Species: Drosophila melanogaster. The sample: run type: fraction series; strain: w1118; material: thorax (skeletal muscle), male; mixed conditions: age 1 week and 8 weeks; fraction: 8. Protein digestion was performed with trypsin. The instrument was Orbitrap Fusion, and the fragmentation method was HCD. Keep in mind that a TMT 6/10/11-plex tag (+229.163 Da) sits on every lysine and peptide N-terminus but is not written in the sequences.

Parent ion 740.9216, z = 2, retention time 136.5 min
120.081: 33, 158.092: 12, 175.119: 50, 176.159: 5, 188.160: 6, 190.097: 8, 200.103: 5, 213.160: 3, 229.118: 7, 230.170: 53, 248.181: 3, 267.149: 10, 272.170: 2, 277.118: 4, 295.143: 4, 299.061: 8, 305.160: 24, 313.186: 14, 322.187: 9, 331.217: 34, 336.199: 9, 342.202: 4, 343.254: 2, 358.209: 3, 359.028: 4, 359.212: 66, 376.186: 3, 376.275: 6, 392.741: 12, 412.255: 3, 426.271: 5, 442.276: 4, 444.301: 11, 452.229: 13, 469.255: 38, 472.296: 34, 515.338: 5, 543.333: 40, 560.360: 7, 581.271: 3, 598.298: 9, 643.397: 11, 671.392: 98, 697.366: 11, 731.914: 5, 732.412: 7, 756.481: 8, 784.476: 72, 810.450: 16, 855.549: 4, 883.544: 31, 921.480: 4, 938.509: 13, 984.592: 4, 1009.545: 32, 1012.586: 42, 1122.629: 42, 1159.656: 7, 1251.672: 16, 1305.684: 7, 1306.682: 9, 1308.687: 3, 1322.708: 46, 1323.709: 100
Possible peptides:
1. ELAQLVEFFR: high
PTMs: only the fixed ones
Formula: C67[13C]4H110N15[15N]O18
Monoisotopic mass: 1479.8289 Da
Precursor mass error: -0.1 ppm
Intensity explained: 78%
Neutral mass: 1479.829 Da
Order taken from the database: none
Ion assignments: 671.392 [b4]; 784.476 [b5]; 359.212 [b1]; 230.170 [intact tag]; 175.119 [y1]; 1122.629 [y9]; 1012.586 [b7]; 543.333 [b3]; 469.255 [y3]; 331.217 [a1]; 472.296 [b2]; 120.081 [immonium F]; 1009.545 [y8]; 883.544 [b6]; 305.160 [y2-NH3]; 810.450 [y6]; 313.186 [int. LAQ]; 452.229 [y3-NH3]; 938.509 [y7]; 158.092 [y1-NH3]; 444.301 [a2]; 697.366 [y5]; 643.397 [a4]; 267.149 [int. FF-CO]; 598.298 [y4]; 322.187 [y2]; 756.481 [a5]; 1159.656 [b8]; 229.118 [int. VE]; 732.412 [parent-NH3²⁺]; 515.338 [a3]; 426.271 [int. LAQL]; 200.103 [int. AQ]; 731.914 [parent-H2O²⁺]; 921.480 [y7-NH3]; 342.202 [int. LVE]; 984.592 [a7]; 295.143 [int. FF]; 277.118 [int. EF]; 855.549 [a6]; 581.271 [y4-NH3]; 213.160 [int. LV]; 376.186 [int. VEF]; 412.255 [int. AQLV]